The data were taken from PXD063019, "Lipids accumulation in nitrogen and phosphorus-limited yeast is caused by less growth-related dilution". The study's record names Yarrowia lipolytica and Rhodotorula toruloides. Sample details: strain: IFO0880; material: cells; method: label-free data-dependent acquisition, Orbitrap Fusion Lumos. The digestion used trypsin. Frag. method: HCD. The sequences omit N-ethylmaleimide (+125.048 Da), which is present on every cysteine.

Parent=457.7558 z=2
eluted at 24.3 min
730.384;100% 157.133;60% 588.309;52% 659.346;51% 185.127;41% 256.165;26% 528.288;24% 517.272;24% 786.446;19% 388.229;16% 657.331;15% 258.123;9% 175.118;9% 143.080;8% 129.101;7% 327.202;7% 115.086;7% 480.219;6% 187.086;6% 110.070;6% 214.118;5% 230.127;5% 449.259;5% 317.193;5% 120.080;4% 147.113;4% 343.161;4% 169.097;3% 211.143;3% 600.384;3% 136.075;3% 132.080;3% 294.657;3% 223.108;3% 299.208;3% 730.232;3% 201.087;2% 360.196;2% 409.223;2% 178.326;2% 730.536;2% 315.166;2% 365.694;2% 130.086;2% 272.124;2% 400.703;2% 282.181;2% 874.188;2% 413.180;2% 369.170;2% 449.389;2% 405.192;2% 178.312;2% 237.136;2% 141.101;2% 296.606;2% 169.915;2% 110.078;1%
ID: ALAAAEAAAR (high, 99%)
Modifications: none | Theoretical neutral mass: 913.4981 Da | Bonds covered: 7 of 9 | Peptide ends: one end was not made by the enzyme | Order taken from the database: A1-L2
Peak assignments: 730.384 = y8; 157.133 = a2; 588.309 = y6; 659.346 = y7; 185.127 = b2; 256.165 = b3; 517.272 = y5; 388.229 = y4; 175.118 = y1; 143.080 = AA internal; 327.202 = b4; 115.086 = AA-CO internal; 214.118 = AAA internal; 317.193 = y3; 343.161 = AAAE internal; 294.657 = y6^2; 299.208 = a4; 201.087 = AE internal; 365.694 = y8^2; 272.124 = AAE internal